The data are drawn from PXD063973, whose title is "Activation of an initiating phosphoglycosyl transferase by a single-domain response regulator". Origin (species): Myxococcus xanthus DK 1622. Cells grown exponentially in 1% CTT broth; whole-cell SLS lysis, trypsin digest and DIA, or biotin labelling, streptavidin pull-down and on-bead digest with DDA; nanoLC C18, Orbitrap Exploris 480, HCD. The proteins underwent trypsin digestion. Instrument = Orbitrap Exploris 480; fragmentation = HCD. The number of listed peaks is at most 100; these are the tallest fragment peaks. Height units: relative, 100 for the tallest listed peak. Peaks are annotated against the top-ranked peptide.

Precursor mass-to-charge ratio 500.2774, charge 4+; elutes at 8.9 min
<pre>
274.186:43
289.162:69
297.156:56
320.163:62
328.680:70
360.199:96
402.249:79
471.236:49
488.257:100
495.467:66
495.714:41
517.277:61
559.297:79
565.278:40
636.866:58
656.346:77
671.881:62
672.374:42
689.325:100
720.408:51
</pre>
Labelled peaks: y(3) (289.16), int. PAQ (297.16), y(7)-NH3^2+ (320.16), y(7)^2+ (328.68), y(4) (360.20), y(5)-NH3 (471.24), y(5) (488.26), y(6) (559.30), y(7) (656.35), b(15)^2+ (671.88), b(16)^2+ (720.41)
Proposed sequence: APAPEKPAAAKPAAAPAQAGGR
Chance of being right: 0.60
Competing matches: another sequence or form - 0.40
Observed mass: 1997.080 Da